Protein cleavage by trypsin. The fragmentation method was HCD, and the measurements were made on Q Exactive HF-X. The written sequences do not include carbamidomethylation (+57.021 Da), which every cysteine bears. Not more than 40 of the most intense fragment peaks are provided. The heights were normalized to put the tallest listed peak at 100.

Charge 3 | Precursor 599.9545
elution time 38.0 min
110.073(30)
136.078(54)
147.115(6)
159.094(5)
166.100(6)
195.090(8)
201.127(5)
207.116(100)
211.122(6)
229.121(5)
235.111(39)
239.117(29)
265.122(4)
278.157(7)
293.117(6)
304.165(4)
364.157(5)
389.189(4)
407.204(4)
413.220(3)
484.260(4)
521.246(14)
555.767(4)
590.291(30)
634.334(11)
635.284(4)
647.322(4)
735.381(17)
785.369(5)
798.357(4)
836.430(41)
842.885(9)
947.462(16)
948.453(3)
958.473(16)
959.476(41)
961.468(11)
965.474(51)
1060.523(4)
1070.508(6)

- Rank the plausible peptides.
  LDNEDHIGAWYAHEK
Conf.: 0.99

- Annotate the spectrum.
  m/z 110.073: imm(H)
m/z 136.078: imm(Y)
m/z 147.115: y1
m/z 159.094: imm(W)
m/z 201.127: a2
m/z 207.116: y3++
m/z 229.121: b2
m/z 413.220: y3
m/z 484.260: y4
m/z 647.322: y5
m/z 785.369: y13++
m/z 842.885: y14++
m/z 961.468: y8
Likely co-fragmented peptide: AYETTLNEMK, charge 2, m/z 600.29; its peaks: b2 235.111, y2 278.157, b3 364.157, y3 407.204, y4 521.246, y5 634.334, y6 735.381, y7 836.430, y8 965.474